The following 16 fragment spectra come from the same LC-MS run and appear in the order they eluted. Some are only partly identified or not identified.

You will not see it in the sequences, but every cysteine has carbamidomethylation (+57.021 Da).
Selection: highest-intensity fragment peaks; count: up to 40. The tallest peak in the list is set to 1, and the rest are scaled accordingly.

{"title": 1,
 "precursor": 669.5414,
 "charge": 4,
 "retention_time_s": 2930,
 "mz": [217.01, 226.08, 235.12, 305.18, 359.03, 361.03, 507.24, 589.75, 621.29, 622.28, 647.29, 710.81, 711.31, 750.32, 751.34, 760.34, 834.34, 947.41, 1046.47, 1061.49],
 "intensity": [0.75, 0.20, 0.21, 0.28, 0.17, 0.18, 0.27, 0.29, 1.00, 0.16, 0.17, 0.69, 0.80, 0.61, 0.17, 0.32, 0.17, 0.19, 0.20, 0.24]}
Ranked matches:
1) GAENWMHSHQIEVYNEENSDSAK	probable, 90%
Formula: C112H163N33O42S
Assignments:
mz,ion
305.18,y(3)
507.24,y(5)
589.75,b(10)^2+
621.29,y(6)
710.81,b(12)^2+
711.31,b(12)^2+ M+1
750.32,y(7)
751.34,b(13)-H2O^2+
760.34,b(13)^2+

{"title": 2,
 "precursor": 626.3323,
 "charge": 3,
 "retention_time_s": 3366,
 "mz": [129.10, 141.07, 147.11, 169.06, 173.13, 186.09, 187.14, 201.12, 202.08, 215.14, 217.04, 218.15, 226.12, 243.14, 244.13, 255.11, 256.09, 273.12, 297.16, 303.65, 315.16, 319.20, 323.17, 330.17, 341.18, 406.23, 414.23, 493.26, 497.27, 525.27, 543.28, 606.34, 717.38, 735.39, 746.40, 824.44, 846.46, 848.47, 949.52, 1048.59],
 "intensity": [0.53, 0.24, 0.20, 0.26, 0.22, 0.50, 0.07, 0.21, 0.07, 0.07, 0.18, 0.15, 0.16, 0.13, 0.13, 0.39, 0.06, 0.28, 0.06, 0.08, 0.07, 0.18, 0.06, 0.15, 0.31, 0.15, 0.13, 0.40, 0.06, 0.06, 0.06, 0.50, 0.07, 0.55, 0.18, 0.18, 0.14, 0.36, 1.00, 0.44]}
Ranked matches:
1) ANSLEADKVTLELSSTAK	confident, 99%
Formula: C79H137N21O31
Assignments:
mz,ion
129.10,y(1)-H2O
147.11,y(1)
169.06,b(2)-NH3
186.09,b(2)
187.14,int TL-CO
201.12,y(2)-NH3
202.08,int NS
215.14,int TL
218.15,y(2)
243.14,int LE
244.13,int DK
255.11,b(3)-H2O
256.09,b(3)-NH3
273.12,b(3)
297.16,int NSL-H2O
315.16,int NSL
319.20,y(3)
330.17,int SLE
406.23,y(4)
414.23,int ADKV
493.26,y(5)
606.34,y(6)
717.38,y(7)-H2O
735.39,y(7)
746.40,y(14)^2+
846.46,y(16)^2+
848.47,y(8)
949.52,y(9)
1048.59,y(10)

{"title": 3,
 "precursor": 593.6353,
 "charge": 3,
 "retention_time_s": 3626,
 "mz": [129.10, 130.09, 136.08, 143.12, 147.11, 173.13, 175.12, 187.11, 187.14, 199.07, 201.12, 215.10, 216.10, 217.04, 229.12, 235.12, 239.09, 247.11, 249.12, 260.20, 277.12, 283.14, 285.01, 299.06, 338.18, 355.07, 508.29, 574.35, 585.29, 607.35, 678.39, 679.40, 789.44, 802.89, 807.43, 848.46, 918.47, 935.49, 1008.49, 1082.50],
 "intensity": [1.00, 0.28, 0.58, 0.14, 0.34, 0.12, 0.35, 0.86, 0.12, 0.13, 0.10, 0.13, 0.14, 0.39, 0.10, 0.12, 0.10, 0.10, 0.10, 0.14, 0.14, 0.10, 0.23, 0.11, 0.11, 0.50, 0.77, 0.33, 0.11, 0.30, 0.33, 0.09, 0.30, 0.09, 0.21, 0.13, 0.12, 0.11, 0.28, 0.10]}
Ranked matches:
1) SQQQLFEESQGASVLK	probable, 90%
Formula: C76H123N21O28
Assignments:
mz,ion
129.10,y(1)-H2O
130.09,y(1)-NH3
147.11,y(1)
199.07,b(2)-NH3
216.10,b(2)
260.20,y(2)
574.35,y(6)
585.29,b(5)
789.44,y(8)
Likely also present: DVEGVNNNGAEAVGLYR, 3+, precursor 592.96. Ions: y(1) 175.12, b(2) 215.10, y(2) 338.18, y(4) 508.29, y(5) 607.35, y(6) 678.39, y(7) 807.43, y(9) 935.49

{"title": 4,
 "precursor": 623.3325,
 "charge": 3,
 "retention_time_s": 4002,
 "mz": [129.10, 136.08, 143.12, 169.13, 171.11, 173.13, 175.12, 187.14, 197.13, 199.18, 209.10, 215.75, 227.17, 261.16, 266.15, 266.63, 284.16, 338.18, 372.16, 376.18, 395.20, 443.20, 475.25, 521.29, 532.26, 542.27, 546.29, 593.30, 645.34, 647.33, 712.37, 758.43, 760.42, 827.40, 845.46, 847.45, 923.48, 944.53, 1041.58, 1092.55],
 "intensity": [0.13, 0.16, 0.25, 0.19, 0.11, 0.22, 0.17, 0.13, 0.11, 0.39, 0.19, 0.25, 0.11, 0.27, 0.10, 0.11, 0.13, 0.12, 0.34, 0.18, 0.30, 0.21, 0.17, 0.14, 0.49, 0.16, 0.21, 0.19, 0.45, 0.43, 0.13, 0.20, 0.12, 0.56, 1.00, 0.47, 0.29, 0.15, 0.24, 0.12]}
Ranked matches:
1) YAHAVGLDPVSIIHGYR	confident, 99%
Formula: C86H130N24O23
Assignments:
mz,ion
136.08,Imm-Y
143.12,int AV-CO
169.13,int PV-CO
171.11,int AV
175.12,y(1)
197.13,int PV
199.18,int II-CO
209.10,int AH
227.17,int II
266.15,int PVS-H2O
266.63,y(4)^2+
284.16,int PVS
338.18,y(2)
372.16,b(3)
395.20,y(3)
443.20,b(4)
521.29,y(9)^2+
532.26,y(4)
542.27,b(5)
645.34,y(5)
712.37,b(7)
758.43,y(6)
827.40,b(8)
845.46,y(7)
944.53,y(8)
1041.58,y(9)
1092.55,b(11)-H2O

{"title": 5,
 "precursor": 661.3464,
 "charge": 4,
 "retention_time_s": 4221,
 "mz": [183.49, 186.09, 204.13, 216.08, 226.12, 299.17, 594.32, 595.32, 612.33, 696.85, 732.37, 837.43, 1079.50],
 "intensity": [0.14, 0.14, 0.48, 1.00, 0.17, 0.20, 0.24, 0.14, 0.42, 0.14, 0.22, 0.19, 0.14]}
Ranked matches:
1) QGIIAEPAGAASIAALEEM[Oxidation]KDDIKGK	probable, 90%
Formula: C113H192N30O40S
Assignments:
mz,ion
186.09,b(2)
204.13,y(2)
226.12,int PAG
299.17,b(3)
594.32,b(6)-H2O
612.33,b(6)
696.85,y(12)^2+
732.37,y(13)^2+
837.43,b(9)

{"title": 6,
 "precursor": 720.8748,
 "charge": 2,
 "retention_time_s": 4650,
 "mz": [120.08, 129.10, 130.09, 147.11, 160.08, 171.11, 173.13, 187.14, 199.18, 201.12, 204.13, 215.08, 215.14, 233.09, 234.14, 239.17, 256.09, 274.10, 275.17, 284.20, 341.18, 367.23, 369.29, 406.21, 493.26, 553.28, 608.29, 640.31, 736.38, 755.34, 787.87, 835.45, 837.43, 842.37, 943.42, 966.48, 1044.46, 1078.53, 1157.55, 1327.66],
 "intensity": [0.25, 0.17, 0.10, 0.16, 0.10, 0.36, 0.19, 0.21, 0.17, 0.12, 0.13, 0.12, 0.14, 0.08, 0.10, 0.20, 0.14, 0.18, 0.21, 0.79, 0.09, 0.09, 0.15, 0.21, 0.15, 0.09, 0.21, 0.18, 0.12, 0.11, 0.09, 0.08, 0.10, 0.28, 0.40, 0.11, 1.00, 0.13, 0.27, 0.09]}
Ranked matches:
1) IGLITTSDSFMAGK	confident, 99%
Formula: C63H105N15O21S
Assignments:
mz,ion
120.08,Imm-F
129.10,y(1)-H2O
130.09,y(1)-NH3
147.11,y(1)
171.11,b(2)
187.14,int IT-CO
204.13,y(2)
215.14,int IT
275.17,y(3)
284.20,b(3)
406.21,y(4)
553.28,y(5)
640.31,y(6)
755.34,y(7)
842.37,y(8)
943.42,y(9)
1044.46,y(10)
1157.55,y(11)
1327.66,y(13)

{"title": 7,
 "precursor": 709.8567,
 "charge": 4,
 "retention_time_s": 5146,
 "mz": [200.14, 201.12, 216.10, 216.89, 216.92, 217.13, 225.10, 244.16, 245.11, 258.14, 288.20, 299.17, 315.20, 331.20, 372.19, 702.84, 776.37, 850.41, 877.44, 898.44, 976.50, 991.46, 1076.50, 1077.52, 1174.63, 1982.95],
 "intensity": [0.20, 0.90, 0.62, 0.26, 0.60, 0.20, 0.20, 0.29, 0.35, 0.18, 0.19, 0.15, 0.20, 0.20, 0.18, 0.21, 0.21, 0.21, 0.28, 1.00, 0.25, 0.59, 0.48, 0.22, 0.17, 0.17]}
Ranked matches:
1) TVSAVNIAVWSEDKGQDDLKWYSPK	probable, 90%
Formula: C128H194N32O41
Assignments:
mz,ion
201.12,b(2)
244.16,y(2)
258.14,int VSA
299.17,int NIA
331.20,y(3)
372.19,int SAVN
850.41,y(22)^3+
991.46,y(16)^2+
1076.50,y(18)^2+

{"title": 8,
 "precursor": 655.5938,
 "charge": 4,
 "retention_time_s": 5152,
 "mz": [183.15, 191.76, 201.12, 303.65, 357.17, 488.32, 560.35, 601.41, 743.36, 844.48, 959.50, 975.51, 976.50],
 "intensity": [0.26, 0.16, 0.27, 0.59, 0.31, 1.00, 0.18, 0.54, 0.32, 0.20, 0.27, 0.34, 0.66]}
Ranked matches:
1) IQDLTYNLSQQDKIDNELTVIR	possible, 60%
2) something else	possible, 40%
Assignments:
mz,ion
201.12,int LS
357.17,b(3)
488.32,y(4)
601.41,y(5)
844.48,y(7)
959.50,y(8)

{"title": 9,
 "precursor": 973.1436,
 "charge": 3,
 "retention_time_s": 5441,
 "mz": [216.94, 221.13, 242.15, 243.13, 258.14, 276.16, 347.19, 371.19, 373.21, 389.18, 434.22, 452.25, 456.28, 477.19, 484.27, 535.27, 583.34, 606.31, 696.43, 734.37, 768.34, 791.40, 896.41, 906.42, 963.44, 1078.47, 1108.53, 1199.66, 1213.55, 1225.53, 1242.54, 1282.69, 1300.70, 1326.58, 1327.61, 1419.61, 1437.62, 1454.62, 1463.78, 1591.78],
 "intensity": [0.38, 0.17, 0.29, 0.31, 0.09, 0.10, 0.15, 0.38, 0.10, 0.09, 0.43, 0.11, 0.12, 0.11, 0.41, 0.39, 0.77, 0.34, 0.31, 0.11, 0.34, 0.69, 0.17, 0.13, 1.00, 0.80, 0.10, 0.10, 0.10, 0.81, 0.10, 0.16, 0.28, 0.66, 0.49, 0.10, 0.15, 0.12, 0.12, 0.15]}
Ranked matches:
1) GALELVIKPYDTYQTFDGDGQATSAEK	confident, 99%
Formula: C129H197N31O46
Assignments:
mz,ion
242.15,b(3)
243.13,int LE
258.14,y(2)-H2O
276.16,y(2)
347.19,y(3)
371.19,b(4)
434.22,y(4)
456.28,a(5)
477.19,int PYDT
484.27,b(5)
535.27,y(5)
583.34,b(6)
606.31,y(6)
696.43,b(7)
734.37,y(7)
791.40,y(8)
906.42,y(9)
963.44,y(10)
1078.47,y(11)
1199.66,b(11)
1225.53,y(12)
1282.69,b(12)-H2O
1300.70,b(12)
1326.58,y(13)
1437.62,y(14)-NH3
1454.62,y(14)
1463.78,b(13)

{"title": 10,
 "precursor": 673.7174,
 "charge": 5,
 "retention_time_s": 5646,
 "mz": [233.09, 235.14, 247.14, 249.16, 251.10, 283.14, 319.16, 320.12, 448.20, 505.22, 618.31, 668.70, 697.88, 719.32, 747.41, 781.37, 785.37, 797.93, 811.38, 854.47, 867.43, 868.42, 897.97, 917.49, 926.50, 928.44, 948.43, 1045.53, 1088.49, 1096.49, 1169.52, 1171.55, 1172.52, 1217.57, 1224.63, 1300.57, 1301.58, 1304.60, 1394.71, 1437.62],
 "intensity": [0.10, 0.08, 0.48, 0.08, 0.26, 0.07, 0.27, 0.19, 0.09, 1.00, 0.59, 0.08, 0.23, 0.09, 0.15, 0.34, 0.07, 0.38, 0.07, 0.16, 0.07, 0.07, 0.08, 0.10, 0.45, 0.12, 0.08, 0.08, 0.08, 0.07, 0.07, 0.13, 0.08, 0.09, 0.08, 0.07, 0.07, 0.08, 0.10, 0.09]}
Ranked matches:
1) FVYSSYADPLHYENIKHEGWFYLGEDGK	probable, 90%
Formula: C159H214N36O46
Assignments:
mz,ion
233.09,int YS-H2O
247.14,b(2)
251.10,int YS
319.16,y(3)
448.20,y(4)
505.22,y(5)
618.31,y(6)
719.32,y(12)^2+
781.37,y(7)
811.38,y(20)^3+
928.44,y(8)
1096.49,y(9)-H2O
1171.55,y(10)
1300.57,y(11)
1437.62,y(12)

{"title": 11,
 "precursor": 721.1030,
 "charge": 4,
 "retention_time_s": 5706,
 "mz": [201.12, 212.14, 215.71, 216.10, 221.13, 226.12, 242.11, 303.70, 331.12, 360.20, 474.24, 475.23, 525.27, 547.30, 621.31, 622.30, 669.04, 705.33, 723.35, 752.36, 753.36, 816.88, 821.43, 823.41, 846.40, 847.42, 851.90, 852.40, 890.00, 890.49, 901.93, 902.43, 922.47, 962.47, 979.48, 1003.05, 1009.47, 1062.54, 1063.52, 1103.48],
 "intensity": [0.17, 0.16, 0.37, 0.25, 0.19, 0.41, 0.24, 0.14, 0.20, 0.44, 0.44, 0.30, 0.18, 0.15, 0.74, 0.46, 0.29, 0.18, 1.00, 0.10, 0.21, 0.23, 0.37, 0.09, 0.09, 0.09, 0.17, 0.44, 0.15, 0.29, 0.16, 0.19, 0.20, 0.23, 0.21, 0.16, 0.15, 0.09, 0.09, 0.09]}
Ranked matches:
1) NSKGEWFLFDHNGVAVTGTVTFNGQR	probable, 90%
Formula: C129H189N37O39
Assignments:
mz,ion
360.20,y(3)
474.24,y(4)
621.31,y(5)
705.33,y(6)-NH3
821.43,y(7)
851.90,b(15)^2+
922.47,y(8)
962.47,b(8)
1062.54,y(10)-H2O
1063.52,y(10)-NH3

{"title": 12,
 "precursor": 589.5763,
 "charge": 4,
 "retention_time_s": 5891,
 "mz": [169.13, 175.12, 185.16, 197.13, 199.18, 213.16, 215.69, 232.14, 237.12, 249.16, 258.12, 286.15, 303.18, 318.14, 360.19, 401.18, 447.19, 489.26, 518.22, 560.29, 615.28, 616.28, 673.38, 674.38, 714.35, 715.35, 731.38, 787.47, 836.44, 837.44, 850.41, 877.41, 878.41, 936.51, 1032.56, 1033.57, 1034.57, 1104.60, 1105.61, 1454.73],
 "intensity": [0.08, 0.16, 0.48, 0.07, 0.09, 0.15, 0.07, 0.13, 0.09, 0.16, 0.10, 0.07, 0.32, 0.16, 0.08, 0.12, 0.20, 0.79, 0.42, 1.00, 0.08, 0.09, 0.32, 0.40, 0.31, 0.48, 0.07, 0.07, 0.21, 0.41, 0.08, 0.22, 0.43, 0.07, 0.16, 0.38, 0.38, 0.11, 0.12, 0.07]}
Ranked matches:
1) LLTYTDKETKDFLAQLSQLK	possible, 60%
2) something else	possible, 40%
Assignments:
mz,ion
199.18,a(2)
787.47,y(7)

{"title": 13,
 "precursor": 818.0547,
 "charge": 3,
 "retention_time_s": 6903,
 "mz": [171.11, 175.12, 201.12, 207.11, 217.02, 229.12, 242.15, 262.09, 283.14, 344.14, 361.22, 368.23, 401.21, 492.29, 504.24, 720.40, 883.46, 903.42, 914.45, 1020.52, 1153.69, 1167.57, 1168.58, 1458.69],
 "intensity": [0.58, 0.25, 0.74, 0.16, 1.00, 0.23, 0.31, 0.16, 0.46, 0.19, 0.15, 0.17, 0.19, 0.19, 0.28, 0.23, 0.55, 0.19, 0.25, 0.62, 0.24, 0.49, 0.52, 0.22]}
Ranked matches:
1) VEDPGQIEGNM[Oxidation]VFHYLDIFGR	probable, 90%
Formula: C110H162N28O34S
Assignments:
mz,ion
175.12,y(1)
201.12,a(2)
229.12,b(2)
242.15,int QI
262.09,int NM[Oxidation]
283.14,int PGQ
344.14,b(3)
492.29,y(4)
720.40,y(6)
883.46,y(7)
1020.52,y(8)
1167.57,y(9)
1168.58,y(9) M+1

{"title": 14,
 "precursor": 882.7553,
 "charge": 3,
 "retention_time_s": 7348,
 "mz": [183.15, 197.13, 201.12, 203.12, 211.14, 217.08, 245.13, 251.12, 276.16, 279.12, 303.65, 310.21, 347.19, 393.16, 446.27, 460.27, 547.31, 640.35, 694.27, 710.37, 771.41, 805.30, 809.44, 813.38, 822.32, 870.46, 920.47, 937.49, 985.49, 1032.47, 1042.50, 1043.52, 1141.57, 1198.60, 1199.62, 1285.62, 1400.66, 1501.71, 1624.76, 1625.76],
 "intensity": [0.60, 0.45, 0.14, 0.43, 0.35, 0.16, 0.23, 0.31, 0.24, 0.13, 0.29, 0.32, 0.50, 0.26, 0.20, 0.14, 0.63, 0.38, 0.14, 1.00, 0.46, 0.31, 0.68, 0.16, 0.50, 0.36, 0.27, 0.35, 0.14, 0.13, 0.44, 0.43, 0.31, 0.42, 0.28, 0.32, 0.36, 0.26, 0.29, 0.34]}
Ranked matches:
1) FMNWDQPILTDSGGFQVYSLAEK	confident, 99%
Formula: C121H176N28O37S
Assignments:
mz,ion
183.15,int PI-CO
201.12,int SL
211.14,int PI
217.08,int TD
251.12,a(2)
276.16,y(2)
279.12,b(2)
347.19,y(3)
393.16,b(3)
460.27,y(4)
547.31,y(5)
694.27,b(5)
710.37,y(6)
805.30,b(6)-NH3
809.44,y(7)
822.32,b(6)
920.47,y(8)-NH3
937.49,y(8)
1032.47,b(8)
1141.57,y(10)
1198.60,y(11)
1285.62,y(12)
1400.66,y(13)
1501.71,y(14)

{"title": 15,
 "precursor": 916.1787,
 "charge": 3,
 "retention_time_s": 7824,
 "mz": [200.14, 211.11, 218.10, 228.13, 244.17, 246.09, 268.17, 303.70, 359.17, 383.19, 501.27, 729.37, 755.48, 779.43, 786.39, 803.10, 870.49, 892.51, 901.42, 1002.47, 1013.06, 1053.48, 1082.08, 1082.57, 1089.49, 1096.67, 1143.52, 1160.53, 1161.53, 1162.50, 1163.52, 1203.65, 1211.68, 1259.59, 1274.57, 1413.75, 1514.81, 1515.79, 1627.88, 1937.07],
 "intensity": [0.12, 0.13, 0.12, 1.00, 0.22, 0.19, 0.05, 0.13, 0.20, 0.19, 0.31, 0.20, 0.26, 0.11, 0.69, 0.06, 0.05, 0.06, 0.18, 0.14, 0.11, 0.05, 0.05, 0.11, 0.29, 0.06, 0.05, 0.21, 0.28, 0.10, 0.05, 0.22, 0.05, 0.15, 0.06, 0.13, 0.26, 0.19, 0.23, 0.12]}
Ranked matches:
1) INIPGIDSPLVLTSDDILDLREIPK	probable, 90%
Formula: C123H208N30O40
Assignments:
mz,ion
200.14,a(2)
211.11,b(2)-NH3
228.13,b(2)
244.17,y(2)
268.17,int IPG
383.19,int PGID
755.48,y(6)
870.49,y(7)
1096.67,y(9)
1203.65,y(22)^2+
1211.68,y(10)
1413.75,y(12)
1514.81,y(13)
1627.88,y(14)
1937.07,y(17)
Likely also present: NMITGAAQMDGAILVVASTDGPMPQTR, 3+, precursor 915.78. Ions: b(2) 246.09, b(3) 359.17, y(4) 501.27, y(6) 729.37, y(7) 786.39, y(8) 901.42, y(9) 1002.47, y(10) 1089.49, y(11) 1160.53

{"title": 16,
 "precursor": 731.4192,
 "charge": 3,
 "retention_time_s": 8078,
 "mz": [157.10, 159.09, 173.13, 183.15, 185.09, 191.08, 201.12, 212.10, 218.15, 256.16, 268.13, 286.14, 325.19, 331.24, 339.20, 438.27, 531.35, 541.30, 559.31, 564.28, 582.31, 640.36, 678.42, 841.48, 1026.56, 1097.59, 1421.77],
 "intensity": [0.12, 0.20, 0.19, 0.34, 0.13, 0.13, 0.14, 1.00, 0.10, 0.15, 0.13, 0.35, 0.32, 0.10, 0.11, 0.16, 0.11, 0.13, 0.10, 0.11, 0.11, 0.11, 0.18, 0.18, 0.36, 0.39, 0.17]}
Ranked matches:
1) TTTVGVVIPNIANAYFSILAK	probable, 90%
Formula: C102H166N24O29
Assignments:
mz,ion
157.10,int VG
185.09,b(2)-H2O
201.12,y(2)-NH3
212.10,int PN
218.15,y(2)
256.16,int VGV
286.14,b(3)-H2O
325.19,int IPN
331.24,y(3)
438.27,int IPNI
531.35,y(5)
541.30,b(6)-H2O
559.31,b(6)
640.36,b(7)-H2O
678.42,y(6)
841.48,y(7)
1026.56,y(9)
1097.59,y(10)
1421.77,y(13)

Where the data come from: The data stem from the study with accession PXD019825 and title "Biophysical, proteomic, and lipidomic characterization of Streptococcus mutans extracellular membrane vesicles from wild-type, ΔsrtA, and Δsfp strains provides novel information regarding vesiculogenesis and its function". The biological material was derived from Streptococcus mutans serotype C. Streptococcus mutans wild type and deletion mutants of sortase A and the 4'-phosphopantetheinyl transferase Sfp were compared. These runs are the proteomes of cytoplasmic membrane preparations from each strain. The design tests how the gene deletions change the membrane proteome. Experimental condition: material: cytoplasmic membrane; medium: Terleckyj defined medium; genotype: srtA deletion. The proteins were cleaved with trypsin. Measurements were performed with Q Exactive HF as the instrument.